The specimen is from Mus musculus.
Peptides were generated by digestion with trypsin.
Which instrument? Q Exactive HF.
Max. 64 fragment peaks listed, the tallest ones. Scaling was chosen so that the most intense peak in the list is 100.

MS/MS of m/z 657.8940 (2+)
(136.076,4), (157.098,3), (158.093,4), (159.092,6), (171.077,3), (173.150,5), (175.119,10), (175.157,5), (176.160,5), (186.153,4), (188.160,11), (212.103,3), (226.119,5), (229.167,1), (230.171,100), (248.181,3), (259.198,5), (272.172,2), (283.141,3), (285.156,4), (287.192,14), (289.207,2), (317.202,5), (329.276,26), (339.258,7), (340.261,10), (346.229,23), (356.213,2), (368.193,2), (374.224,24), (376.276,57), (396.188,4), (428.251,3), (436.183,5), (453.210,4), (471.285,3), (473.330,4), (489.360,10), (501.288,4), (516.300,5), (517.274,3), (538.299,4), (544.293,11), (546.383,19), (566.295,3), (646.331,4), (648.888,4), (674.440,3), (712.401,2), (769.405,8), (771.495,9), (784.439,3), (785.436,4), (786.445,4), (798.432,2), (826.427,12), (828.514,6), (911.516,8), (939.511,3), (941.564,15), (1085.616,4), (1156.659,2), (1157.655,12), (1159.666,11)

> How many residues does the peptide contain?
Number of residues: 9.

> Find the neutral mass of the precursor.
1313.773 Da, calculated as (m/z − 1.00728) × 2.

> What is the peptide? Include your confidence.
(tmt)-GSP(ox)GPQGIK(tmt) [probable, 90%]

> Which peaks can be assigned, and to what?
171.08 = int. P(ox)G, 226.12 = int. PQ, 230.17 = intact tag, 259.20 = a1, 283.14 = int. GPQ, 287.19 = b1, 346.23 = a2, 356.21 = b2-H2O, 374.22 = b2, 376.28 = y1, 396.19 = int. P(ox)GPQ, 453.21 = int. P(ox)GPQG, 471.29 = y7^2, 489.36 = y2, 516.30 = a4, 544.29 = b4, 546.38 = y3, 566.30 = int. P(ox)GPQGI, 648.89 = precursor-H2O^2, 674.44 = y4, 769.41 = b6, 771.50 = y5, 798.43 = a7, 826.43 = b7, 828.51 = y6, 911.52 = a8, 939.51 = b8, 941.56 = y7

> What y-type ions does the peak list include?
y1, y2, y3, y4, y5, y6 and y7.

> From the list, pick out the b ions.
b1, b2, b4, b6, b7 and b8.

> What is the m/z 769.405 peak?
m/z 769.405 is b6: the first 6 residues (GSPGPQ), charge 1+.

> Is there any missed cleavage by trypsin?
Count: 0.